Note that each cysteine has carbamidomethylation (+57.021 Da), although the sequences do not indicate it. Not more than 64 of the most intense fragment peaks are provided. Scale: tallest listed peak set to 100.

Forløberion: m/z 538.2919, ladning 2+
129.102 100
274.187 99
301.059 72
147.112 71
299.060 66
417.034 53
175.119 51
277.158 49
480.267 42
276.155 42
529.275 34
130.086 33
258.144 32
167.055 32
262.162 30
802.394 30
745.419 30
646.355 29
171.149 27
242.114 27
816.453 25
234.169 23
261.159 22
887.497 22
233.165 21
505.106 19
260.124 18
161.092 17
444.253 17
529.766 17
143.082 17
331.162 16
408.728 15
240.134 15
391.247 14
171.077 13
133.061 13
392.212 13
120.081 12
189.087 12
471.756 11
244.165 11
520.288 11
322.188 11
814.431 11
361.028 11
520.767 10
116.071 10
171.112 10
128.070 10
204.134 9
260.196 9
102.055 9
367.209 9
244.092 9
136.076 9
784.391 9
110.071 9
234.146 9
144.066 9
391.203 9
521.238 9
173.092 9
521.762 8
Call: STAAVEKDVR
Match confidence: 99%
Molecular formula: C44H78N14O17; Theoretical neutral mass: 1074.5669 Da; Precursor error: +2.1 ppm; Explained intensity: 29%; Cleavages seen: 6 of 9; Protein's organism: Marchantia polymorpha
Assignments: 102.055 E immonium; 161.092 a2; 171.077 b2-H2O; 175.119 y1; 189.087 b2; 242.114 b3-H2O; 260.124 b3; 274.187 y2; 331.162 b4; 408.728 y7^2; 444.253 y8^2; 646.355 y5; 745.419 y6; 784.391 b8-H2O; 802.394 b8; 816.453 y7; 887.497 y8

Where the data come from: The origin of the sample is Marchantia polymorpha. Experimental condition: run type: fraction series; material: thallus with rhizoids; pooled conditions: Tak-1, Tak-2, Mpfer-1, Mpmri-1; extract: strong cation exchange fractionation; fraction: SCX fraction 7. Digestion of the proteins employed trypsin. Fragmentation was carried out by HCD, with Q Exactive Plus as the instrument.